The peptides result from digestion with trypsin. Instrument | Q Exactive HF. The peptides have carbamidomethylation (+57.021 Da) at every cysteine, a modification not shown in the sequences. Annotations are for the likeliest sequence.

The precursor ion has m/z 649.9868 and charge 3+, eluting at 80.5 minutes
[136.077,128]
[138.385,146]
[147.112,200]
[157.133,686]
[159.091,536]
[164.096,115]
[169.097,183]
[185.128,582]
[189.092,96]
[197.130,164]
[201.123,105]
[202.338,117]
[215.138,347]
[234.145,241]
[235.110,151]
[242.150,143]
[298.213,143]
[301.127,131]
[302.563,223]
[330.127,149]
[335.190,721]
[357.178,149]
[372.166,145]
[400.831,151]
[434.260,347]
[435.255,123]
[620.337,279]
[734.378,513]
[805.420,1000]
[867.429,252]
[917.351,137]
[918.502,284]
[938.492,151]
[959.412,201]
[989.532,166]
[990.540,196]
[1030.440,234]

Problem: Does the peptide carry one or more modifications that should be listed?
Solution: No, nothing to report.

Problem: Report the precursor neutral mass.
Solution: Multiplying (m/z − 1.00728) by 3 gives a neutral mass of 1946.939 Da.

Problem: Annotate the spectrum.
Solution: {"147.11": "y1 +K", "234.15": "y2 +S", "335.19": "y3 +T", "434.26": "y4 +V", "620.34": "y5 +W", "734.38": "y6 +N", "805.42": "y7 +A", "918.50": "y8 +L", "989.53": "y9 +A", "185.13": "b2 +AI", "298.21": "b3 +I", "959.41": "b8", "1030.44": "b9 +A", "157.13": "a2", "201.12": "internal VT", "242.15": "internal IQ", "301.13": "internal NW", "330.13": "internal EEA", "357.18": "internal IQD", "372.17": "internal ANW", "159.09": "imm(W)", "990.54": "y9+i"}

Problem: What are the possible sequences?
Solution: AIIQDCEEALANWVTSK (confidence 99%)

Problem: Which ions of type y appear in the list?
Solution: y1, y2, y3, y4, y5, y6, y7, y8 and y9.

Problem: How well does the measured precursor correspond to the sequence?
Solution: Error in ppm: -1.1 (calculated m/z 649.9875).

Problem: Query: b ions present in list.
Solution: b2, b3, b8 and b9.

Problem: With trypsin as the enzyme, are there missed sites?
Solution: There are none.